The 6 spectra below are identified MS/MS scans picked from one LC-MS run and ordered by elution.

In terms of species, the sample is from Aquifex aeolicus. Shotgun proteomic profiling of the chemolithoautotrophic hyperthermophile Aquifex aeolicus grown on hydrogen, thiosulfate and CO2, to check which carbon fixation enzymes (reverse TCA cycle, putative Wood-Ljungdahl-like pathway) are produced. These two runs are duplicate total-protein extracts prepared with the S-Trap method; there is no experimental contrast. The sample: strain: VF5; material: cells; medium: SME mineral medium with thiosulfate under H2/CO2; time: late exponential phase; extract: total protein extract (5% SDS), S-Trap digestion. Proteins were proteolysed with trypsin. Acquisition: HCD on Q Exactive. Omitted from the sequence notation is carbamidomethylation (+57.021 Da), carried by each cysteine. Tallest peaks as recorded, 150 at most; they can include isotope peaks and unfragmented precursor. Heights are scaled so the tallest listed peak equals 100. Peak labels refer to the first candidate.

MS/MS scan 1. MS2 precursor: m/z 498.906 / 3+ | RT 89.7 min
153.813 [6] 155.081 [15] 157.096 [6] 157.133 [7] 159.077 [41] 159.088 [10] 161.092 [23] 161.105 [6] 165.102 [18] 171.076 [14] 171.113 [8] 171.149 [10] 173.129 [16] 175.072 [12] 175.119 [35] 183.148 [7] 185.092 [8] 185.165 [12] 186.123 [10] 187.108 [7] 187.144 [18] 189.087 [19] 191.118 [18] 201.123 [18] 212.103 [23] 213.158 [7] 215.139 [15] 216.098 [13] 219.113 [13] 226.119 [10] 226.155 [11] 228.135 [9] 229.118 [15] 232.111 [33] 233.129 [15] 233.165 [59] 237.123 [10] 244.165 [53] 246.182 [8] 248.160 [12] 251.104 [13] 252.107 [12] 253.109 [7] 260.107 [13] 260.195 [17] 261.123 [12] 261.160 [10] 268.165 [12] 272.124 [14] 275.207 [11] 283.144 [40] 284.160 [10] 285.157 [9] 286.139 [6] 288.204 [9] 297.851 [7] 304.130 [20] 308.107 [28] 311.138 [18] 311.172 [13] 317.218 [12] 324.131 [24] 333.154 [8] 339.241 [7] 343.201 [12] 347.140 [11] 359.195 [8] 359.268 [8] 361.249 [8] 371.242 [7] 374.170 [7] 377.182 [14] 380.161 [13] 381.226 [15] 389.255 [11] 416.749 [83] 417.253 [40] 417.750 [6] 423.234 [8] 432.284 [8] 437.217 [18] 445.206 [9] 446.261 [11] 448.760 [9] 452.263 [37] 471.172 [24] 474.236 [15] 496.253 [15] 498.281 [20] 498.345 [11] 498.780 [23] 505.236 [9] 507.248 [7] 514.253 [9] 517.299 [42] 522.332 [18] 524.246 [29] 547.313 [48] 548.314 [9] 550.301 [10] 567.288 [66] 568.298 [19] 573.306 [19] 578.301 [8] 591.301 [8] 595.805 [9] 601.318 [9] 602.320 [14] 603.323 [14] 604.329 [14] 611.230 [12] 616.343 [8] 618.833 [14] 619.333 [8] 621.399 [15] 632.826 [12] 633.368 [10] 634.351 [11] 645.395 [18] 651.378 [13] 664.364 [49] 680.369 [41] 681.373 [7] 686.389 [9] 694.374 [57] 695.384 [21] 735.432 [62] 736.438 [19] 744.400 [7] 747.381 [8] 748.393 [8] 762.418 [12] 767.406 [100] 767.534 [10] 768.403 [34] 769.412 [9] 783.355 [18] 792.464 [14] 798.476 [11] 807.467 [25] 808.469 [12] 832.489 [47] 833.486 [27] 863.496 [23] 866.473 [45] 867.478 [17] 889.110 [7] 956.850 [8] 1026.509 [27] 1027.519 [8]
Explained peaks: y2 +PK (244.165), y3 +H (381.226), y3²⁺ (191.118), y4 +A (452.263), y5 +D (567.288), y6 +I (680.369), y7 +S (767.406), y8 +V (866.473), y9 +C (1026.509), b2 +GT (159.077), y2-H2O (226.155), y9-NH3²⁺ (505.236), b3-H2O (304.130), b5-H2O (611.230), internal-DAH (324.131), internal-CVS (347.140), internal-IDAH (437.217), internal-YFC (471.172), y6 iso1 (681.373), y7 iso1 (768.403), y7 iso2 (769.412), y8 iso1 (867.478), y9 iso1 (1027.519)
Potential peptides: {"GTYFCVSIDAHPK": "99%"}

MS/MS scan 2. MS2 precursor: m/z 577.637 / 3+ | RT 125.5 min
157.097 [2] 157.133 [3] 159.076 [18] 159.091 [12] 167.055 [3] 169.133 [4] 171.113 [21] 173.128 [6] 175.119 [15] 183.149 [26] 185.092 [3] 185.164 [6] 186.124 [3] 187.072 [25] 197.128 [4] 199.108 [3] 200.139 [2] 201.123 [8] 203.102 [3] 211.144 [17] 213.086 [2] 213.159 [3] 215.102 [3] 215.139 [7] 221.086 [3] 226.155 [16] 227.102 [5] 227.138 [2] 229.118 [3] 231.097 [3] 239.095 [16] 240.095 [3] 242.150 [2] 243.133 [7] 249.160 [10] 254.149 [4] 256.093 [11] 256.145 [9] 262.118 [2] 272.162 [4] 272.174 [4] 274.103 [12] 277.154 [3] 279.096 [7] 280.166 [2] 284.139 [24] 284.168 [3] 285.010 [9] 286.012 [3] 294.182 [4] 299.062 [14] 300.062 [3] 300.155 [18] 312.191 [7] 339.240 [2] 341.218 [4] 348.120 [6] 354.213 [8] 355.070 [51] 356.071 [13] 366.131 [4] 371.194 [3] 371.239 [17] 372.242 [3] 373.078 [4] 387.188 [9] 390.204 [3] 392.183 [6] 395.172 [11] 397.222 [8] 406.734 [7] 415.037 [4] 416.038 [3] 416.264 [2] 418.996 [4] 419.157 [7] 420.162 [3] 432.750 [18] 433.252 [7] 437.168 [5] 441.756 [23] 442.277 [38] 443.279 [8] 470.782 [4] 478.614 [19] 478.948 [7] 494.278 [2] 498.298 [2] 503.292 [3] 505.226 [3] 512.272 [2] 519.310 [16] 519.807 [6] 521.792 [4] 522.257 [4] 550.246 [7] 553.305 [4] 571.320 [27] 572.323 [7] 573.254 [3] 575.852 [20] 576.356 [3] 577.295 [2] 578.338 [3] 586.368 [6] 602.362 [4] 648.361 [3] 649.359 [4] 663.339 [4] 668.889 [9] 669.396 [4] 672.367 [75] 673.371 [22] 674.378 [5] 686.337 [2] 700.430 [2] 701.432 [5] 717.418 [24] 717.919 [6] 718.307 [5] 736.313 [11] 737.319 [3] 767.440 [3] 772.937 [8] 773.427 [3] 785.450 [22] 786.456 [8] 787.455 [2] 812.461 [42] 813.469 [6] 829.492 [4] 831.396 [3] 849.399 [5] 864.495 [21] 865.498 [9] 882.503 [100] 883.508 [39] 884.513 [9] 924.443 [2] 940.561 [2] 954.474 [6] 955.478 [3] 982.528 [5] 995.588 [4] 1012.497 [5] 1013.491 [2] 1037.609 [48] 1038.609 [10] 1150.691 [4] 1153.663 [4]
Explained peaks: y1 +R (175.119), y3 +PV (371.239), y3²⁺ (186.124), y4 +A (442.277), y5 +E (571.320), y6 +T (672.367), y7 +L (785.450), y8 +P (882.503), y8²⁺ (441.756), y9 +L (995.588), y9²⁺ (498.298), y11 +SA (1153.663), b2 +GE (187.072), b3 +I (300.155), b7 (736.313), b8 +L (849.399), y3-NH3 (354.213), y5-H2O (553.305), y7-H2O (767.440), y8-H2O (864.495), y8-H2O²⁺ (432.750), b7-H2O (718.307), b8-H2O (831.396), a2 (159.076), a3 (272.162), internal-PV-CO (169.133), internal-LP-CO (183.149), internal-PV (197.128), internal-TE-CO (203.102), internal-LP (211.144), internal-TE-H2O (213.086), internal-LT (215.139), internal-TE (231.097), internal-EI (243.133), internal-IY-CO (249.160), internal-DSA-H2O (256.093), internal-DSA (274.103), internal-IY (277.154), internal-YD (279.096), internal-PLT-H2O (294.182), internal-PLT (312.191), internal-YDS-H2O (348.120), internal-YDS (366.131), internal-DSAL (387.188), internal-IYD (392.183), internal-YDSA (437.168), internal-PLTEA (512.272), y3 iso1 (372.242), y8-H2O²⁺ iso1 (433.252), y4 iso1 (443.279), y5 iso1 (572.323), y6 iso1 (673.371), y6 iso2 (674.378), b7 iso1 (737.319), y7 iso1 (786.456), y7 iso2 (787.455), y8-H2O iso1 (865.498), y8 iso1 (883.508), y8 iso2 (884.513)
Potential peptides: {"GEIYDSALPLTEAPVR": "99%"}

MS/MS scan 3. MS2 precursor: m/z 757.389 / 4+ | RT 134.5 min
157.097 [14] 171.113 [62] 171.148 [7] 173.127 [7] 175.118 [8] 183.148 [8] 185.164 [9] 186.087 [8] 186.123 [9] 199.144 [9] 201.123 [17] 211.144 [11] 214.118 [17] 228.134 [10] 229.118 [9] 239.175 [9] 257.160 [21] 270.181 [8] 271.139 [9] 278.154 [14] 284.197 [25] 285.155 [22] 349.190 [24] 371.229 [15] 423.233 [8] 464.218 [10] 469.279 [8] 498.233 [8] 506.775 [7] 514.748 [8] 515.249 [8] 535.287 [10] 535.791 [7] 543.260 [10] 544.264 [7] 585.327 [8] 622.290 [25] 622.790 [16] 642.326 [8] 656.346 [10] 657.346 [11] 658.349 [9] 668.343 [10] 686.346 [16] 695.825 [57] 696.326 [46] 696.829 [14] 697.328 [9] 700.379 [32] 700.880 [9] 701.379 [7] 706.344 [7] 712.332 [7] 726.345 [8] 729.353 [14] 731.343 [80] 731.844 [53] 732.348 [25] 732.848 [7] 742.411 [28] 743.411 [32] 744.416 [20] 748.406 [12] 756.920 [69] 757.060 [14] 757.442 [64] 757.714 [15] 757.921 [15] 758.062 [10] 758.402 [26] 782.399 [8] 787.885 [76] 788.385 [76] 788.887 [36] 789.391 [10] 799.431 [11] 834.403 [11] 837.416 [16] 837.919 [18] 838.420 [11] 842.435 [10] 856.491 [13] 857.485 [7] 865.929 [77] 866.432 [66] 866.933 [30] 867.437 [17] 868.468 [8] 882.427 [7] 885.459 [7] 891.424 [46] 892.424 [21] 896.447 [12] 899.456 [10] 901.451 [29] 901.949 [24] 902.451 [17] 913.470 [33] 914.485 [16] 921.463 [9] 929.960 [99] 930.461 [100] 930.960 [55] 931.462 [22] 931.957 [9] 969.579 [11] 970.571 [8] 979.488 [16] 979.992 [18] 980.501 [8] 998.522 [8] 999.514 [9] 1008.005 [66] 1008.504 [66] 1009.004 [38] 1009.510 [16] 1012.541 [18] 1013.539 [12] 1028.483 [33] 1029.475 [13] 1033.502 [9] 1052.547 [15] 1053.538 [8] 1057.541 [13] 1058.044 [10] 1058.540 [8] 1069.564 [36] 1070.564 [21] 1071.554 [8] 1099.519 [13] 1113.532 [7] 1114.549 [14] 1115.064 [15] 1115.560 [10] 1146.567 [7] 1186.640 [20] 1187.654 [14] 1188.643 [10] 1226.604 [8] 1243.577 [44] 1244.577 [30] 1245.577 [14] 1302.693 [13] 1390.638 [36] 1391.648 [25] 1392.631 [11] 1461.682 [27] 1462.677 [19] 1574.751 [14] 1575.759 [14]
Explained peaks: y2 +MK (278.154), y3 +A (349.190), y4 +D (464.218), y6 +LE (706.344), y8 +GA (834.403), y9 +G (891.424), y10 +H (1028.483), y10²⁺ (514.748), y11 +A (1099.519), y13 +GS (1243.577), y13²⁺ (622.290), y14 +F (1390.638), y14²⁺ (695.825), y15 +A (1461.682), y15²⁺ (731.343), y16 +L (1574.751), y16²⁺ (787.885), y17²⁺ +V (837.416), y18²⁺ +G (865.929), y19²⁺ +A (901.451), y20²⁺ +G (929.960), y21²⁺ +V (979.488), y22²⁺ +G (1008.005), y23²⁺ +V (1057.541), b2 +AV (171.113), b3 +I (284.197), b4 +S (371.229), b8 (686.346), b9 +L (799.431), b10 +N (913.470), b11 +V (1012.541), b12 +G (1069.564), b8-H2O (668.343), b9-NH3 (782.399), b10-NH3 (896.447), a8 (658.349), precursor³⁺ (1009.510), internal-VG (157.097), internal-IS-CO (173.127), internal-GAG (186.087), internal-NV-CO (186.123), internal-IS (201.123), internal-NV (214.118), internal-LN (228.134), internal-GVL (270.181), internal-NVG (271.139), internal-GVGA (285.155), y10²⁺ iso1 (515.249), y13²⁺ iso1 (622.790), y14²⁺ iso1 (696.326), y14²⁺ iso2 (696.829), y14²⁺ iso3 (697.328), y15²⁺ iso1 (731.844), y15²⁺ iso2 (732.348), y15²⁺ iso3 (732.848), y16²⁺ iso1 (788.385), y16²⁺ iso2 (788.887), y16²⁺ iso3 (789.391), y17²⁺ iso1 (837.919), y17²⁺ iso2 (838.420), y18²⁺ iso1 (866.432), y18²⁺ iso2 (866.933), y18²⁺ iso3 (867.437), y9 iso1 (892.424), y19²⁺ iso1 (901.949), y19²⁺ iso2 (902.451), y20²⁺ iso1 (930.461), y20²⁺ iso2 (930.960), y20²⁺ iso3 (931.462), y21²⁺ iso1 (979.992), y21²⁺ iso2 (980.501), y22²⁺ iso1 (1008.504), y22²⁺ iso2 (1009.004), b11 iso1 (1013.539), y23²⁺ iso1 (1058.044), y23²⁺ iso2 (1058.540), b12 iso1 (1070.564), y13 iso1 (1244.577), y13 iso2 (1245.577), y14 iso1 (1391.648), y15 iso1 (1462.677), y16 iso1 (1575.759)
Potential peptides: {"AVISGGNSLNVGVGAGVLAFGSAHGGALEDAMK": "99%"}

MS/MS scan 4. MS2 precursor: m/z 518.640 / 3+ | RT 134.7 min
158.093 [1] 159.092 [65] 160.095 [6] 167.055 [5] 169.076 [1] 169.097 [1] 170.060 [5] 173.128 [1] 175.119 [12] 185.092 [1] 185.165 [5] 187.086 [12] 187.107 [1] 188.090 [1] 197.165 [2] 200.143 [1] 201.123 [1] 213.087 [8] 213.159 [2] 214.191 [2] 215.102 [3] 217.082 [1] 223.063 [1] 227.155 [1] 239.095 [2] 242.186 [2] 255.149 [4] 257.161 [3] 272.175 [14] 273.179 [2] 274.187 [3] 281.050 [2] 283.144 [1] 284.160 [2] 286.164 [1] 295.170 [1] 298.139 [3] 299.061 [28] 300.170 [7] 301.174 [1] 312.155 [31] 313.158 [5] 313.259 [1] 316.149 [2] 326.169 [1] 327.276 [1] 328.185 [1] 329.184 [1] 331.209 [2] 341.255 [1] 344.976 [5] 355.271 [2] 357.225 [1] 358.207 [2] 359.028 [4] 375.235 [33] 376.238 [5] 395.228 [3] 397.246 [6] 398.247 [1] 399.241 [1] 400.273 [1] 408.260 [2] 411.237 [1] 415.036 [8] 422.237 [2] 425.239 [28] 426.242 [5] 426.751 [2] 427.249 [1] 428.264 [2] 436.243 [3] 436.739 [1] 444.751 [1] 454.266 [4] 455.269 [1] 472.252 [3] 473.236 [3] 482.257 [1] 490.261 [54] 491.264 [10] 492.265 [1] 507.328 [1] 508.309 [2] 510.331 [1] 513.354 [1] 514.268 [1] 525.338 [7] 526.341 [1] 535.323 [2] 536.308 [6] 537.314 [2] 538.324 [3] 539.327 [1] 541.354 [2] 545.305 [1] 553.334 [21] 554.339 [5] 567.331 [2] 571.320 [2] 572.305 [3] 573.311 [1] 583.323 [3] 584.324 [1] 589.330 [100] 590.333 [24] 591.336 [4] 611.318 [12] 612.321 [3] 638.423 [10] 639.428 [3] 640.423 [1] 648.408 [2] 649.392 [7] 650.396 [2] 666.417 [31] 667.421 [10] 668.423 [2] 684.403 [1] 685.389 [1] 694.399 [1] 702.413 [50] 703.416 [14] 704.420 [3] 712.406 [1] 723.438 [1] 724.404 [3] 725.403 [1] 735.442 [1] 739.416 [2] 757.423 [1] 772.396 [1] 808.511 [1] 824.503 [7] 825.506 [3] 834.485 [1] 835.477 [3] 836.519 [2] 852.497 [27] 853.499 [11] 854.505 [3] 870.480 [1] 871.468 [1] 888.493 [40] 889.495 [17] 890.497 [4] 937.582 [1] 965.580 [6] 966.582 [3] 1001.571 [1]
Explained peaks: y1 +R (175.119), y2 +V (274.187), y3 +T (375.235), y4 +D (490.261), y5 +V (589.330), y5²⁺ (295.170), y6 +I (702.413), y7 +W (888.493), y7²⁺ (444.751), y8 +I (1001.571), b2 +KL (242.186), b4 +PD (454.266), b5 +V (553.334), b6 +I (666.417), b7 +W (852.497), b7²⁺ (426.751), b8 +I (965.580), y1-NH3 (158.093), y2-NH3 (257.161), y3-H2O (357.225), y3-NH3 (358.207), y4-H2O (472.252), y4-NH3 (473.236), y5-H2O (571.320), y5-NH3 (572.305), y5-H2O²⁺ (286.164), y6-H2O (684.403), y6-NH3 (685.389), y7-H2O (870.480), y7-NH3 (871.468), b5-H2O (535.323), b5-NH3 (536.308), b6-H2O (648.408), b6-NH3 (649.392), b7-H2O (834.485), b7-NH3 (835.477), a2 (214.191), a5 (525.338), a6 (638.423), a7 (824.503), a8 (937.582), internal-TV-CO (173.128), internal-PD-CO (185.092), internal-VI-CO (185.165), internal-DV-CO (187.107), internal-TV (201.123), internal-PD (213.087), internal-VI (213.159), internal-DV (215.102), internal-DT (217.082), internal-IW-CO (272.175), internal-VDT-H2O (298.139), internal-IW (300.170), internal-PDV (312.155), internal-VDT (316.149), internal-LPD (326.169), internal-DVI (328.185), internal-VIW (399.241), internal-LPDV (425.239), internal-DVIW (514.268), internal-PDVIW (611.318), internal-PDVIWI (724.404), Imm-W (159.092), Imm-W iso1 (160.095), internal-IW-CO iso1 (273.179), internal-IW iso1 (301.174), internal-PDV iso1 (313.158), y3 iso1 (376.238), internal-LPDV iso1 (426.242), b7²⁺ iso1 (427.249), b4 iso1 (455.269), y4 iso1 (491.264), y4 iso2 (492.265), a5 iso1 (526.341), b5-NH3 iso1 (537.314), b5 iso1 (554.339), y5-NH3 iso1 (573.311), y5 iso1 (590.333), y5 iso2 (591.336), internal-PDVIW iso1 (612.321), a6 iso1 (639.428), b6-NH3 iso1 (650.396), b6 iso1 (667.421), b6 iso2 (668.423), y6 iso1 (703.416), y6 iso2 (704.420), internal-PDVIWI iso1 (725.403), a7 iso1 (825.506), b7 iso1 (853.499), b7 iso2 (854.505), y7 iso1 (889.495), y7 iso2 (890.497), b8 iso1 (966.582)
Potential peptides: {"KLPDVIWIVDTVR": "99%"}

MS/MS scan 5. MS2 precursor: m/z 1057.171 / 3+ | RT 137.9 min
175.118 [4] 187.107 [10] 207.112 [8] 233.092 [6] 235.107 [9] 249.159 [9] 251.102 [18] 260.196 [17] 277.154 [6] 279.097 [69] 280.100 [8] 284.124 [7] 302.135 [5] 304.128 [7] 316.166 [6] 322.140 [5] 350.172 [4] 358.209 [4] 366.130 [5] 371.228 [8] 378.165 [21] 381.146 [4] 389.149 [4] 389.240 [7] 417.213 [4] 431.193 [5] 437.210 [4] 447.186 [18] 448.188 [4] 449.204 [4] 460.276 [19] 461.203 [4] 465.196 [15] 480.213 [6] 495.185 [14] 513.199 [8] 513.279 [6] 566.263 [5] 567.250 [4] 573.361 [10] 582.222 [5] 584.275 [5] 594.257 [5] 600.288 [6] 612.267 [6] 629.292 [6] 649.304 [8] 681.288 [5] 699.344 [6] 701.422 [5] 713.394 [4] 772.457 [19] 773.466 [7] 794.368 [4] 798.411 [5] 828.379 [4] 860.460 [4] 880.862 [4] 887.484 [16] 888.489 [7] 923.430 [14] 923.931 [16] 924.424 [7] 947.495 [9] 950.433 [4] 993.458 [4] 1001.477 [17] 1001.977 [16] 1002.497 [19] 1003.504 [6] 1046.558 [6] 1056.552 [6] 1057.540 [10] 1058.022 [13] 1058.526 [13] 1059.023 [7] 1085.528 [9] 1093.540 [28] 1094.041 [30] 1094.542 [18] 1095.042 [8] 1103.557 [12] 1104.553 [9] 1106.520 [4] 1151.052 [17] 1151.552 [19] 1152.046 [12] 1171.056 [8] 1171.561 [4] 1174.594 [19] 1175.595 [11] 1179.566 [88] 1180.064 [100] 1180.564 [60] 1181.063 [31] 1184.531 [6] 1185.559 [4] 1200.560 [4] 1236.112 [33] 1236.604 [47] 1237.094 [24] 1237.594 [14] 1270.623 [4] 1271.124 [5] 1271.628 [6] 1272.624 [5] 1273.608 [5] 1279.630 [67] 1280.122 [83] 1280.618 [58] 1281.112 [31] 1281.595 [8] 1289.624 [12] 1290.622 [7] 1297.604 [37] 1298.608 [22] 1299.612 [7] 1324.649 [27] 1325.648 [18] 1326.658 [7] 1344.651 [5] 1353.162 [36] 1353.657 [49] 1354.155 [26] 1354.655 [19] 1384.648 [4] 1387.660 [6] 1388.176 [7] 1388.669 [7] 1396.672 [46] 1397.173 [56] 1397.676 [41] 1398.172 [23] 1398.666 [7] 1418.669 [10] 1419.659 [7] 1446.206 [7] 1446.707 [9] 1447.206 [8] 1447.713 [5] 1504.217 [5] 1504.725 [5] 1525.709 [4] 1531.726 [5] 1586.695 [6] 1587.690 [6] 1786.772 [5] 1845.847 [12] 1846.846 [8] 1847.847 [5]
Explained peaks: y2 +LK (260.196), y3 +E (389.240), y4 +A (460.276), y5 +L (573.361), y6 +Q (701.422), y7 +A (772.457), y8 +D (887.484), y9 +D (1002.497), y10 +T (1103.557), y11 +A (1174.594), y12 +D (1289.624), y13 +E (1418.669), y17 (1845.847), y17²⁺ (923.430), y18²⁺ +R (1001.477), y20²⁺ +AL (1093.540), y21²⁺ +D (1151.052), y22²⁺ +G (1179.566), y23²⁺ +L (1236.112), y24²⁺ +S (1279.630), y25²⁺ +F (1353.162), y26²⁺ +S (1396.672), y27²⁺ +V (1446.206), b2 +YD (279.097), b3 +V (378.165), b4 +S (465.196), b5 +F (612.267), b12 (1324.649), y3-H2O (371.228), y22-NH3²⁺ (1171.056), y24-H2O²⁺ (1270.623), y26-H2O²⁺ (1387.660), b4-H2O (447.186), b5-H2O (594.257), b6-H2O (681.288), b7-H2O (794.368), a2 (251.102), a3 (350.172), a5 (584.275), internal-VS (187.107), internal-SF-CO (207.112), internal-SF (235.107), internal-DVS-H2O (284.124), internal-DVS (302.135), internal-SFS-H2O (304.128), internal-SFS (322.140), internal-DVSF (449.204), b2 iso1 (280.100), b4-H2O iso1 (448.188), y7 iso1 (773.466), y8 iso1 (888.489), y17²⁺ iso1 (923.931), y18²⁺ iso1 (1001.977), y9 iso1 (1003.504), y20²⁺ iso1 (1094.041), y20²⁺ iso2 (1094.542), y20²⁺ iso3 (1095.042), y10 iso1 (1104.553), y21²⁺ iso1 (1151.552), y21²⁺ iso2 (1152.046), y22-NH3²⁺ iso1 (1171.561), y11 iso1 (1175.595), y22²⁺ iso1 (1180.064), y22²⁺ iso2 (1180.564), y22²⁺ iso3 (1181.063), y23²⁺ iso1 (1236.604), y24-H2O²⁺ iso1 (1271.124), y24-H2O²⁺ iso2 (1271.628), y24²⁺ iso1 (1280.122), y24²⁺ iso2 (1280.618), y24²⁺ iso3 (1281.112), y12 iso1 (1290.622), b12 iso1 (1325.648), b12 iso2 (1326.658), y25²⁺ iso1 (1353.657), y25²⁺ iso2 (1354.155), y25²⁺ iso3 (1354.655), y26²⁺ iso1 (1397.173), y26²⁺ iso2 (1397.676), y26²⁺ iso3 (1398.172), y27²⁺ iso1 (1446.707), y27²⁺ iso2 (1447.206), y27²⁺ iso3 (1447.713), y17 iso1 (1846.846), y17 iso2 (1847.847)
Potential peptides: {"YDVSFSLGDALRPGCIEDATDDAQLAELK": "99%"}

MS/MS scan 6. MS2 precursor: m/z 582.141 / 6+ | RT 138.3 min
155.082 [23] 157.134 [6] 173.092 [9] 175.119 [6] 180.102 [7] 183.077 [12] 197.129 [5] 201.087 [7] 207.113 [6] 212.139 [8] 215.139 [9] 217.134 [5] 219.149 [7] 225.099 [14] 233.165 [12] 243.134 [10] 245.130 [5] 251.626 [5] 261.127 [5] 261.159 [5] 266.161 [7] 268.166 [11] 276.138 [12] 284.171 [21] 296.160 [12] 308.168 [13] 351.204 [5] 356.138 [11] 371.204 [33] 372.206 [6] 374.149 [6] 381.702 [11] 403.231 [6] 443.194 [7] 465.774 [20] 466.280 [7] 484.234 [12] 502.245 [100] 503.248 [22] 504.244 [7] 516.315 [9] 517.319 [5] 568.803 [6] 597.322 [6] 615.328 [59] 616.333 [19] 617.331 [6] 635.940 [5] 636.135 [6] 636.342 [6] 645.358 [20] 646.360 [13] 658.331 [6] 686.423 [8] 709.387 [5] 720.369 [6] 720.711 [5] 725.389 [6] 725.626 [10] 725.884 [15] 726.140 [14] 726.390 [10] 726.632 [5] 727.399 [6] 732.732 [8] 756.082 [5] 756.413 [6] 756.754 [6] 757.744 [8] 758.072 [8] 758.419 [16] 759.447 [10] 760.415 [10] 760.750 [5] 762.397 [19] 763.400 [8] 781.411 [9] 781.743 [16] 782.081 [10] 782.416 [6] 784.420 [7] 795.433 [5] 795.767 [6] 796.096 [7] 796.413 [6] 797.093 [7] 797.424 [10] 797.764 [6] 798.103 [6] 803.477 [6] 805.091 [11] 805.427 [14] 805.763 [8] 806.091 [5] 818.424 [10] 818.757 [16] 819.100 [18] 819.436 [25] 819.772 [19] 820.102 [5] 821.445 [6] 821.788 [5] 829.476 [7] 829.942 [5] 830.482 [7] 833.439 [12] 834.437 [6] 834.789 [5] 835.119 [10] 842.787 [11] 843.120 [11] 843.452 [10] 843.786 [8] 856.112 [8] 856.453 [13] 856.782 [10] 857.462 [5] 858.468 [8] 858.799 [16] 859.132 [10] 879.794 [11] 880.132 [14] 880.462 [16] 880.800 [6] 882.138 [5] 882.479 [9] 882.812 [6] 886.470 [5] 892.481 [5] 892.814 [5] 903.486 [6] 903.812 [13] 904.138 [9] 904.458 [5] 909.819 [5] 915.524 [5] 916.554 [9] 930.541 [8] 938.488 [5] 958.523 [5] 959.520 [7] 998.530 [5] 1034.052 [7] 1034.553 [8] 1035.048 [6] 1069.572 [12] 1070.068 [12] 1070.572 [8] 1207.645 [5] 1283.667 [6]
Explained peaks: y2 +HK (284.171), y3 +S (371.204), y4 +M (502.245), y4²⁺ (251.626), y5 +I (615.328), y5²⁺ (308.168), y6 +F (762.397), y6²⁺ (381.702), y7 +A (833.439), y14²⁺ (829.942), y21²⁺ (1207.645), b2 +EA (201.087), y2-H2O (266.161), y4-H2O (484.234), y5-H2O (597.322), b2-H2O (183.077), b3-H2O (296.160), b4-H2O (443.194), b22-H2O²⁺ (1283.667), a2 (173.092), internal-MSH (356.138), internal-LAAF (403.231), y3 iso1 (372.206), y4 iso1 (503.248), y5 iso1 (616.333), y5 iso2 (617.331), y6 iso1 (763.400), y7 iso1 (834.437)
Potential peptides: {"EAIM(ox)KPQLM(ox)QLKGLSEQELRDLAAFIMSHK": "90%"}